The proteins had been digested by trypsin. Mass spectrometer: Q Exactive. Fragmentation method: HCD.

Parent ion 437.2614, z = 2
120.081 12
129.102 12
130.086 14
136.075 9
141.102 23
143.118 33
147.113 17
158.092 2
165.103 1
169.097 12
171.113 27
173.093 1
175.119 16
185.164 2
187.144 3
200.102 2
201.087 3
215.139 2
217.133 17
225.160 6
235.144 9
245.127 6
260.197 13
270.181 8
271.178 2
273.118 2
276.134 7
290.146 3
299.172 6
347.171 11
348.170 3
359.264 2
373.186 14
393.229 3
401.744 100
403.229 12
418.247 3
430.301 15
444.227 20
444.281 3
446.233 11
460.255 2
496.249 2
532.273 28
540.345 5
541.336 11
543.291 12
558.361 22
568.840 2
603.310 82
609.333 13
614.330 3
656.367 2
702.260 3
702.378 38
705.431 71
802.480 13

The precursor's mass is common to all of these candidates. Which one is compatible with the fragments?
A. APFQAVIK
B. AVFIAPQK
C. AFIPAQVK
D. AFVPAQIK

APFQAVIK, option A. Ion matches (b and y): 11 for A, 4 for B, 3 for C and 5 for D.

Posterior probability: 0.99
Assigned peaks: 147.113 y1; 260.197 y2; 359.264 y3; 430.301 y4; 558.361 y5; 705.431 y6; 802.480 y7; 401.744 y7++; 169.097 b2; 444.227 b4; 614.330 b6; 129.102 y1-H2O; 130.086 y1-NH3; 541.336 y5-NH3; 393.229 y7-NH3++; 141.102 a2; 143.118 int AV-CO; 171.113 int AV; 200.102 int QA; 217.133 int PF-CO; 245.127 int PF; 276.134 int FQ; 299.172 int QAV; 347.171 int FQA; 373.186 int PFQ; 543.291 int PFQAV; 120.081 immonium F